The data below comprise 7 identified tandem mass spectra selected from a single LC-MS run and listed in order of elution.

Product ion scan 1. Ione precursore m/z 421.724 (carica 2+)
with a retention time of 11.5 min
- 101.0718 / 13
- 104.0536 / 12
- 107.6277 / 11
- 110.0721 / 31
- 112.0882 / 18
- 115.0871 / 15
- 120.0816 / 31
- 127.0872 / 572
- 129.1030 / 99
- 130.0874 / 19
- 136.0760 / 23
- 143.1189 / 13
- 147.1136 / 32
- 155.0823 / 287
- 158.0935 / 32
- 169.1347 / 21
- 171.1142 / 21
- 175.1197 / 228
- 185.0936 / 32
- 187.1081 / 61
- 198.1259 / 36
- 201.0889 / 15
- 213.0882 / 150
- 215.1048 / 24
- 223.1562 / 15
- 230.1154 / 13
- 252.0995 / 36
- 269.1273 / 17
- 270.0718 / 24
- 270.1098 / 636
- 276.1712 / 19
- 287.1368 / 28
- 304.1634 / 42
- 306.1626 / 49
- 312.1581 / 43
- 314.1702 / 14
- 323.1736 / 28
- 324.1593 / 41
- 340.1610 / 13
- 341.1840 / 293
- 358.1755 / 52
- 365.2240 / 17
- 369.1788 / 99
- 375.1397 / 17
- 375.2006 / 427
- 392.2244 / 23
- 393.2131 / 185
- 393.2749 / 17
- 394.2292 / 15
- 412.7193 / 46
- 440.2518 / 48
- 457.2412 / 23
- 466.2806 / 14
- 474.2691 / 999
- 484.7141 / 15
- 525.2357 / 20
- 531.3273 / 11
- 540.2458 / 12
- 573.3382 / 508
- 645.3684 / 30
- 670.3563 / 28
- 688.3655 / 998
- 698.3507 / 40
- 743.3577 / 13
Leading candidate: GPDVVAER
Probability: 0.99
Monoisotopic mass: 841.4294 Da
Ion assignments:
- y4, 474.2691
- y6, 688.3655
- b3, 270.1098
- a2, 127.0872
- y5, 573.3382
- y3, 375.2006
- a4, 341.1840
- b2, 155.0823
- y1, 175.1197
- y7++, 393.2131
- internal-PD, 213.0882
- b4, 369.1788
- internal-DV-CO, 187.1081
- y3-NH3, 358.1755
- p-H2O++, 412.7193
- internal-PDV, 312.1581
- y2, 304.1634
- b3-H2O, 252.0995
- y1-NH3, 158.0935
- internal-PD-CO, 185.0936
- y2-NH3, 287.1368
- y6-H2O, 670.3563
- internal-DV, 215.1048
- y4-NH3, 457.2412
- internal-VA, 171.1142
- R-NH3 immonium, 112.0882
- internal-AE, 201.0889
- internal-DVV, 314.1702
- internal-VA-CO, 143.1189

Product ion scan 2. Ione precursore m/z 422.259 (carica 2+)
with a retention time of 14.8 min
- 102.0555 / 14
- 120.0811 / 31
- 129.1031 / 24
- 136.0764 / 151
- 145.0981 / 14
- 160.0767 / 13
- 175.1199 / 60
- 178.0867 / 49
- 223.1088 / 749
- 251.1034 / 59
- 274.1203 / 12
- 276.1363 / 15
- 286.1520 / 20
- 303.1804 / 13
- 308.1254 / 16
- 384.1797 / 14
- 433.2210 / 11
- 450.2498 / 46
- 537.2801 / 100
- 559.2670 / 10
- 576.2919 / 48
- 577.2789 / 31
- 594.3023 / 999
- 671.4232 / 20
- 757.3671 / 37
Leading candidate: TAGVIINR
Probability: 0.90
Monoisotopic mass: 842.4974 Da
Ion assignments:
- y1, 175.1199
- y6, 671.4232
- a2, 145.0981
Looks chimeric with: SYGSFQR, 2+, precursor 422.70. Ions: b2 251.1034, b3 308.1254, y4 537.2801, y5 594.3023, y6 757.3671

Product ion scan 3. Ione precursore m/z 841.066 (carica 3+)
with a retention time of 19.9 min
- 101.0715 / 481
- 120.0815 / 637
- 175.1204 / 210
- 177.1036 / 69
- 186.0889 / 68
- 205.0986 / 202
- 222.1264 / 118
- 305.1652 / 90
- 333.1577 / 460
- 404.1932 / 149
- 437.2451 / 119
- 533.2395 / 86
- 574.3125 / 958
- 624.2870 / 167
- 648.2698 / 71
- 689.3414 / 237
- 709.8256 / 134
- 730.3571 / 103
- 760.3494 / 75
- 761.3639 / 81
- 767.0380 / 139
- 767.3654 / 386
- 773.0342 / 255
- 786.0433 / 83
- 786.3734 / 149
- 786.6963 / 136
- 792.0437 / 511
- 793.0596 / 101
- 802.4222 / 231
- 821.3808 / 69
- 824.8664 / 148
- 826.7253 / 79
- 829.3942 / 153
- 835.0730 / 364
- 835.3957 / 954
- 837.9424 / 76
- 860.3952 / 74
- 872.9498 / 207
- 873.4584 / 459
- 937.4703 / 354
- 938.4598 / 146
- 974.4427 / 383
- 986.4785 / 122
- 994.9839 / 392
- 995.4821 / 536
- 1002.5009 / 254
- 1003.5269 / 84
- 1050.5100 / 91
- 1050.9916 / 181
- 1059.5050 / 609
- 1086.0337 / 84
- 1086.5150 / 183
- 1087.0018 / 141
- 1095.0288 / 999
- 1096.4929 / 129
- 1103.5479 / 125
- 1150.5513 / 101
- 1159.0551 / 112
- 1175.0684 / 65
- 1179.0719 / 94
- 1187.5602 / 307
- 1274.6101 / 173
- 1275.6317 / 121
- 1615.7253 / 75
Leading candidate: FGQAEDEARKDGNTEALDHYVR
Probability: 0.99
Monoisotopic mass: 2520.1629 Da
Ion assignments:
- y19++, 1095.0288
- y4, 574.3125
- p-NH3+++, 835.3957
- F immonium, 120.0815
- y18++, 1059.5050
- y17++ isotope, 995.4821
- y21+++, 792.0437
- Q immonium, 101.0715
- b3, 333.1577
- y7, 873.4584
- y17++, 994.9839
- b18++, 974.4427
- p-H2O+++, 835.0730
- y16++, 937.4703
- y21++, 1187.5602
- y20+++, 773.0342
- y8, 1002.5009
- y5, 689.3414
- y6, 802.4222
- y1, 175.1204
- y15++, 872.9498
- b2, 205.0986
- y9-NH3, 1086.5150
- y18-NH3++, 1050.9916
- y11, 1274.6101
- b11++, 624.2870
- b4, 404.1932
- b15++, 824.8664
- b13++, 709.8256
- y9, 1103.5479
- y17-NH3++, 986.4785
- y3, 437.2451
- y20++, 1159.0551
- y20-NH3++, 1150.5513
- y21-NH3++, 1179.0719
- y18-H2O++, 1050.5100
- a3, 305.1652
- b5, 533.2395
- y19-H2O++, 1086.0337
- b14++, 760.3494
- b16++, 860.3952
- b6, 648.2698
- a2, 177.1036
- internal-GQ, 186.0889

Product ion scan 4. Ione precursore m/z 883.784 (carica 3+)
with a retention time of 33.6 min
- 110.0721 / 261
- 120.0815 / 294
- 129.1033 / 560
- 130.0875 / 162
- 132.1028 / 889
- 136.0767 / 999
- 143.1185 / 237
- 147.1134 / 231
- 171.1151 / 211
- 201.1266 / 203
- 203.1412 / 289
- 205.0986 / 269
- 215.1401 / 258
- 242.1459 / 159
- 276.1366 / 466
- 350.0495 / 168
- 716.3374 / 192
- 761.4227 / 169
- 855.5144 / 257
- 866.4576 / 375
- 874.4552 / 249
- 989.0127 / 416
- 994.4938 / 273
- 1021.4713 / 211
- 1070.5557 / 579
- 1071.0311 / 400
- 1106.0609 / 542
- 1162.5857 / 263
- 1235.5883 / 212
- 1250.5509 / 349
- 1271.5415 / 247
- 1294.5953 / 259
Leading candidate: FGAYAYSTGPGPHYHLPFPIETVK
Probability: 0.90
Monoisotopic mass: 2648.3064 Da
Ion assignments:
- Y immonium, 136.0767
- y19++, 1070.5557
- y1-H2O, 129.1033
- y20++, 1106.0609
- b3, 276.1366
- y18++, 989.0127
- y15++, 866.4576
- F immonium, 120.0815
- b2, 205.0986
- H immonium, 110.0721
- y1, 147.1134
- y1-NH3, 130.0875

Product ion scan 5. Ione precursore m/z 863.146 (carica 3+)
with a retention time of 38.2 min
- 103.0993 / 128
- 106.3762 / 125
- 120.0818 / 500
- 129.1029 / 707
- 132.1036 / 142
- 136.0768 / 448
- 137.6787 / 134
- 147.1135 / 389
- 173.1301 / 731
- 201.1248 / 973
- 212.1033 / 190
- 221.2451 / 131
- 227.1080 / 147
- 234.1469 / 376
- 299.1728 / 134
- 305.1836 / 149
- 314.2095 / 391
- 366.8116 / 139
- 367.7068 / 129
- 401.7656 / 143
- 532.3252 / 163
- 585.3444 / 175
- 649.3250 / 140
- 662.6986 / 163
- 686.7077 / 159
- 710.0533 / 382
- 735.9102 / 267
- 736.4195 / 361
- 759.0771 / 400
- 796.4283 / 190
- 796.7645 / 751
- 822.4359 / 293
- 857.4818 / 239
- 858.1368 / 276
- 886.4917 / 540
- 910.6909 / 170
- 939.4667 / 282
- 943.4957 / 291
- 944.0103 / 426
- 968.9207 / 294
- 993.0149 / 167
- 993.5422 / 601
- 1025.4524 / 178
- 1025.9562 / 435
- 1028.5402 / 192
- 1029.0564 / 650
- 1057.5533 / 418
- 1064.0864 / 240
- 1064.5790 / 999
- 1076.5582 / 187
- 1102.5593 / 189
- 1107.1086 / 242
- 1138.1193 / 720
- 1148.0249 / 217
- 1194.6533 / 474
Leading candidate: TVLFAAVDKGDANMRPLLEAVAASK
Probability: 0.90
Monoisotopic mass: 2586.3840 Da
Ion assignments:
- b2, 201.1248
- a2, 173.1301
- y1-H2O, 129.1029
- F immonium, 120.0818
- b3, 314.2095
- y1, 147.1135
- y2, 234.1469
- y18++, 943.4957
- y14++, 735.9102
- y20++, 1028.5402
- y23+++, 796.4283
- b6-H2O, 585.3444
- y3, 305.1836

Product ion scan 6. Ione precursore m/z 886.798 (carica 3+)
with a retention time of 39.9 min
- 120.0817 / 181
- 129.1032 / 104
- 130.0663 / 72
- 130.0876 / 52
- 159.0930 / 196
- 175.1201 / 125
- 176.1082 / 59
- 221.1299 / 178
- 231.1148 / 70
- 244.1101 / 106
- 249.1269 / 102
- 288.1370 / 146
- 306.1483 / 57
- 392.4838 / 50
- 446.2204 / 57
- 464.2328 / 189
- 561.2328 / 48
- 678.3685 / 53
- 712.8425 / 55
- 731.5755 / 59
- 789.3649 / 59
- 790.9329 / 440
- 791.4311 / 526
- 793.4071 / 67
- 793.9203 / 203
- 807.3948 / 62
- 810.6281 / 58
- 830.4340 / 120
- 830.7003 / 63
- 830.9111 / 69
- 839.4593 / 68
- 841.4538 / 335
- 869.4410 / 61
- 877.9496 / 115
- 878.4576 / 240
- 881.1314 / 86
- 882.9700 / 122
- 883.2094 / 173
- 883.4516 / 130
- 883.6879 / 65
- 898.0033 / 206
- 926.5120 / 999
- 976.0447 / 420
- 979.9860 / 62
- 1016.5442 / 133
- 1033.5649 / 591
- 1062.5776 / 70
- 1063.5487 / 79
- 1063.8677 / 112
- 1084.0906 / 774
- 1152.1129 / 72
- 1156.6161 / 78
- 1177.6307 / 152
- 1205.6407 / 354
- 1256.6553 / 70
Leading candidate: FTGWTDVGLTPQGREEAAQAAALLR
Probability: 0.90
Monoisotopic mass: 2657.3562 Da
Ion assignments:
- y18++, 926.5120
- y21++, 1084.0906
- y20++, 1033.5649
- y15++ isotope, 791.4311
- y15++, 790.9329
- y19++, 976.0447
- y23++, 1205.6407
- y16++, 841.4538
- y17++, 898.0033
- W immonium, 159.0930
- F immonium, 120.0817
- a2, 221.1299
- b3-H2O, 288.1370
- y1, 175.1201
- internal-GW, 244.1101
- b2, 249.1269
- p-NH3+++, 881.1314
- b2-H2O, 231.1148
- b7-H2O, 789.3649
- b3, 306.1483
- y13++, 678.3685

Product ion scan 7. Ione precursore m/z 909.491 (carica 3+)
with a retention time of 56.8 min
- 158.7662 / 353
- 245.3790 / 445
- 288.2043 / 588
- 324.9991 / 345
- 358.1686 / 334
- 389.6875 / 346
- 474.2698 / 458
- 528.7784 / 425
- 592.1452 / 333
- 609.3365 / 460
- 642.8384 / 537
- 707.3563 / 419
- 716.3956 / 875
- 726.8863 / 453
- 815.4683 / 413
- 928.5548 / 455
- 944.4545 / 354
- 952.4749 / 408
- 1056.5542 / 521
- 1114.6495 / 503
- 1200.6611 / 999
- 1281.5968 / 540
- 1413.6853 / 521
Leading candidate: IRPADFENLLDELSGQLVELADLR
Probability: 0.90
Monoisotopic mass: 2725.4287 Da
Ion assignments:
- y11, 1200.6611
- y6, 716.3956
- y2, 288.2043
- b11++, 642.8384
- b9, 1056.5542
- y4, 474.2698
- y8, 928.5548
- b9++, 528.7784
- b12++, 707.3563
- y7, 815.4683

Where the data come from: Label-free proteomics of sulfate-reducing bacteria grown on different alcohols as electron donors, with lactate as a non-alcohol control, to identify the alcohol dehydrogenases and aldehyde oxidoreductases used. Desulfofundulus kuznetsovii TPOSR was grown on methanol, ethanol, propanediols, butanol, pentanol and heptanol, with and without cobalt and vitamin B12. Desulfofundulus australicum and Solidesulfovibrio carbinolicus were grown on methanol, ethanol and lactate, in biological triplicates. Experimental condition: material: cells; genotype: wild type; treatment: electron donor: methanol; dose: 20 mM; medium: sulfate basal medium with cobalt and vitamin B12; time: mid-exponential phase. Protease for the digest: trypsin. The measurements used Orbitrap Exploris 480 as the mass spectrometer and HCD for fragmentation.